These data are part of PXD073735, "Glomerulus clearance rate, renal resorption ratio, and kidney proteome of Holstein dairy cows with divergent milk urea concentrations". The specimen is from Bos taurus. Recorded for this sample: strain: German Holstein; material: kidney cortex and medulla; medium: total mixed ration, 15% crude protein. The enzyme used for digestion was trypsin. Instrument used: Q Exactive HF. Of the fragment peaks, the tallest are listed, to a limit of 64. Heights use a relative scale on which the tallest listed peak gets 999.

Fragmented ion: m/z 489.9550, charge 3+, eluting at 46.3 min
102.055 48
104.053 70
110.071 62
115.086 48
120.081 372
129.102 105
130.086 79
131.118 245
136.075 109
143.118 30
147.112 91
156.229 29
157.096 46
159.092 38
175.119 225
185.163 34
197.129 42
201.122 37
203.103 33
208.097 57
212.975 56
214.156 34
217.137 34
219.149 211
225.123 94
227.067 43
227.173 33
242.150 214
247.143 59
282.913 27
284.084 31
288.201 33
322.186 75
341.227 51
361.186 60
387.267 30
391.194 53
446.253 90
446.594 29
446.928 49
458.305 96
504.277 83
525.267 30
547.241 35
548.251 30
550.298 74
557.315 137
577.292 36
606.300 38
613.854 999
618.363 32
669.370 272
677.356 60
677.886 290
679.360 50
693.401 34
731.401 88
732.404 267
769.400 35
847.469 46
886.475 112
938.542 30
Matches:
1. LQLARPAMEAVIR (high, 99%)
Modified residues: none; Calculated monoisotopic mass: 1466.8392 Da; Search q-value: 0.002; Species: Bos taurus; Measured neutral mass: 1466.843 Da
Labelled peaks:
102.055 48 immonium E
104.053 70 immonium M
110.071 62 n/a
115.086 48 n/a
120.081 372 n/a
129.102 105 n/a
130.086 79 n/a
131.118 245 n/a
136.075 109 n/a
143.118 30 n/a
147.112 91 n/a
156.229 29 n/a
157.096 46 n/a
159.092 38 n/a
175.119 225 y1
185.163 34 n/a
197.129 42 n/a
201.122 37 n/a
203.103 33 n/a
208.097 57 n/a
212.975 56 n/a
214.156 34 a2
217.137 34 n/a
219.149 211 n/a
225.123 94 b2-NH3
227.067 43 n/a
227.173 33 n/a
242.150 214 b2
247.143 59 n/a
282.913 27 n/a
284.084 31 n/a
288.201 33 y2
322.186 75 n/a
341.227 51 internal LAR
361.186 60 n/a
387.267 30 y3
391.194 53 n/a
446.253 90 n/a
446.594 29 n/a
446.928 49 n/a
458.305 96 y4
504.277 83 n/a
525.267 30 n/a
547.241 35 n/a
548.251 30 n/a
550.298 74 n/a
557.315 137 y10²⁺
577.292 36 n/a
606.300 38 n/a
613.854 999 y11²⁺
618.363 32 n/a
669.370 272 y12-NH3²⁺
677.356 60 n/a
677.886 290 y12²⁺
679.360 50 n/a
693.401 34 n/a
731.401 88 n/a
732.404 267 n/a
769.400 35 n/a
847.469 46 n/a
886.475 112 y8
938.542 30 n/a